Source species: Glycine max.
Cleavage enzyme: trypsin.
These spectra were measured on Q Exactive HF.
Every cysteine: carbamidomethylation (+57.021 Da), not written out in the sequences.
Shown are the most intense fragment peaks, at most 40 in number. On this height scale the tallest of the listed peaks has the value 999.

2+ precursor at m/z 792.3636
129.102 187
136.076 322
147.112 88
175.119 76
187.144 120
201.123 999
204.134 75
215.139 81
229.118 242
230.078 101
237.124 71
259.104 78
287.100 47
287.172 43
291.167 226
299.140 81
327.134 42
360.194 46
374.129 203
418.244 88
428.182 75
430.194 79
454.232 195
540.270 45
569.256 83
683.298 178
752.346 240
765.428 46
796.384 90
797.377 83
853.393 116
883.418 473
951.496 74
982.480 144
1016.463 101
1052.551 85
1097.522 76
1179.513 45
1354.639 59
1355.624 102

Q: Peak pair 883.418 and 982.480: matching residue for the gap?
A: Delta = 99.062; match: valine (V) (residue mass 99.068).

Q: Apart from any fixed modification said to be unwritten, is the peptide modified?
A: Modifications to report: none.

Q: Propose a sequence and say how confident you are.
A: DISGNDVSLNDYSGK
Probability: 0.99
Not ruled out: none

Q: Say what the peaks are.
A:
- 147.112: y1
- 204.134: y2
- 291.167: y3
- 454.232: y4
- 569.256: y5
- 683.298: y6
- 796.384: y7
- 883.418: y8
- 982.480: y9
- 1097.522: y10
- 1355.624: y13
- 229.118: b2
- 129.102: y1-H2O
- 201.123: a2
- 230.078: internal ND
- 259.104: internal SGN
- 287.100: internal GND
- 374.129: internal SGND
- 430.194: internal SLND
- 136.076: immonium Y

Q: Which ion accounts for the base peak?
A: Ion a2 is the peak at m/z 201.123: the first 2 residues (DI), charge 1+, minus CO.

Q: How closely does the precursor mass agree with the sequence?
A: The m/z calculates to 792.3628, so the error is +1.0 ppm.

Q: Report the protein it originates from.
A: Glutathione peroxidase (LOC100306590, C6T020), residues 16 to 30.

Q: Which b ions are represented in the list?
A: b2.